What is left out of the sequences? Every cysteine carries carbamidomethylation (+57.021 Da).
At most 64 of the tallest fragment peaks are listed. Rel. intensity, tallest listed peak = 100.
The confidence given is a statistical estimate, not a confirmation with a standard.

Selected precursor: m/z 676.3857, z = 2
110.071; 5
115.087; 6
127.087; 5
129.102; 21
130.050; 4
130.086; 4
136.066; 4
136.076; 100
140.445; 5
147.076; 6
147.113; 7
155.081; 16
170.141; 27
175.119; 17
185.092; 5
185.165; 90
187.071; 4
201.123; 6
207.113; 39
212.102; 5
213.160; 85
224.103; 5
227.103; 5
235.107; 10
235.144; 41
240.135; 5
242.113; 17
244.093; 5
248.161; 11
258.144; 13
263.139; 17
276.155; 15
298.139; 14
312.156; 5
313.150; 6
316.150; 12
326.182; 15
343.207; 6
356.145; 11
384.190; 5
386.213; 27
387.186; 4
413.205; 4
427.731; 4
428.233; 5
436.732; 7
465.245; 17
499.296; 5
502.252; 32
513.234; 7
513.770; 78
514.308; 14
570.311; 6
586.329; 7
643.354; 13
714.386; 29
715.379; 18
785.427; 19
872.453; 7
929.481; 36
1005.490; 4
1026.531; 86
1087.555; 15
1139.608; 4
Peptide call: IVLPGSAAEKPNR
Reliability: 0.99
PTMs: none
Chemical formula: C59H102N18O18
Precursor error: -3.8 ppm
Matched intensity: 55%
Bonds covered: 10 of 12
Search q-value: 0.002
Cleavage: one end was not made by the enzyme
Order not fixed by the main ion series: I1-V2, P11-N12
Fragment ions:
y1 +R: 175.12
y3 +PN: 386.21
y4 +K: 514.31
y5 +E: 643.35
y6 +A: 714.39
y7 +A: 785.43
y8 +S: 872.45
y8(2+): 436.73
y9 +G: 929.48
y9(2+): 465.25
y10 +P: 1026.53
y10(2+): 513.77
y11 +L: 1139.61
y11(2+): 570.31
b2 +IV: 213.16
y8-H2O(2+): 427.73
a2: 185.17
internal PG-CO: 127.09
internal PG: 155.08
internal PN: 212.10
internal PGS-H2O: 224.10
internal EK-H2O: 240.14
internal PGS: 242.11
internal EK: 258.14
internal PGSA: 313.15
internal PGSAA: 384.19
internal PGSAAE: 513.23

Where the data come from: Digestion of the proteins employed trypsin. The measurements used Q Exactive as the mass spectrometer and HCD for fragmentation.